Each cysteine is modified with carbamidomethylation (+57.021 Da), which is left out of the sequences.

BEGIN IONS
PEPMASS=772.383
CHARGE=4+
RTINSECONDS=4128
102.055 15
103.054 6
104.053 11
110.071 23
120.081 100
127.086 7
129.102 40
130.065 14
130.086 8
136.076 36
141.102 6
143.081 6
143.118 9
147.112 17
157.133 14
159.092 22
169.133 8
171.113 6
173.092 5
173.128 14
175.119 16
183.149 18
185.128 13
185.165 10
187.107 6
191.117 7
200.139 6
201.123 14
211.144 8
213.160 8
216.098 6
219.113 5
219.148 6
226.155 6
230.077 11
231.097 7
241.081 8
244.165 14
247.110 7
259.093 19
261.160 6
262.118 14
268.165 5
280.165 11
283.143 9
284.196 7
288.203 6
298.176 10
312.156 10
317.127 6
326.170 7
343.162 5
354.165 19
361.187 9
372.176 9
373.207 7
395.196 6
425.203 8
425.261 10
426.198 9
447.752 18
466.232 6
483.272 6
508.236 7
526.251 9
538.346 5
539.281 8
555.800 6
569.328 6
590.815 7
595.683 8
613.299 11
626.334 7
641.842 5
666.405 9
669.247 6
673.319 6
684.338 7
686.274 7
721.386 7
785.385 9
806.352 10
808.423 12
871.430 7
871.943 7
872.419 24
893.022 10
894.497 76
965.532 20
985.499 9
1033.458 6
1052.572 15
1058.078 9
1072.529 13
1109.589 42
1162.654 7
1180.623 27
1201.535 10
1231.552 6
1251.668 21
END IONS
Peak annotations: y1+ +R = 175.12; y2+ +L = 288.20; y3+ +H = 425.26; y4+ +L = 538.35; y5+ +Q = 666.41; y7+ +PM = 894.50; y7++ = 447.75; y8+ +A = 965.53; y8++ = 483.27; y9+ +S = 1052.57; y10+ +G = 1109.59; y11+ +A = 1180.62; y11++ = 590.82; y12+ +A = 1251.67; y12++ = 626.33; y16++ = 871.94; y18++ +NI = 985.50; b2+ +EE = 259.09; b3+ +L = 372.18; b7+ = 806.35; b11+ = 1231.55; y4-NH3++ = 261.16; b2-H2O+ = 241.08; b3-H2O+ = 354.17; b4-H2O+ = 425.20; b5-H2O+ = 526.25; b6-H2O+ = 673.32; a1+ = 102.06; a2+ = 231.10; AA internal = 143.08; LA-CO internal = 157.13; AT internal = 173.09; LA internal = 185.13; IV-CO internal = 185.17; IV internal = 213.16; AGS internal = 216.10; DN internal = 230.08; FN internal = 262.12; DPV internal = 312.16; NMA internal = 317.13; DNI internal = 343.16; VFN internal = 361.19; PVDN internal = 426.20; PVDNI internal = 539.28; Imm-M = 104.05; Imm-H = 110.07; Imm-F = 120.08
Plausible peptides: {"EELATFDPVDNIVFNMAAGSAPMQLHLR": "99%"}
PTMs: none | Elemental formula: C136H212N36O42S2 | Calculated monoisotopic mass: 3085.5001 Da | Explained intensity: 56% | Bonds covered: 17 of 27 | From protein: Apolipoprotein M (APOM, O95445) | Species: Homo sapiens | Measured neutral mass: 3085.503 Da | Residues the ladder does not order: A4-D7, P8-D10, V13-M16, P22-M23

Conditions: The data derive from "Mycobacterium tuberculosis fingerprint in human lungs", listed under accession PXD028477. Species listed for the study: Homo sapiens and Mycobacterium tuberculosis H37Rv. Experimental condition: material: exhaled breath condensate; extract: total protein, trypsin digest. For digestion, trypsin was used. The instrument used was Q Exactive HF-X.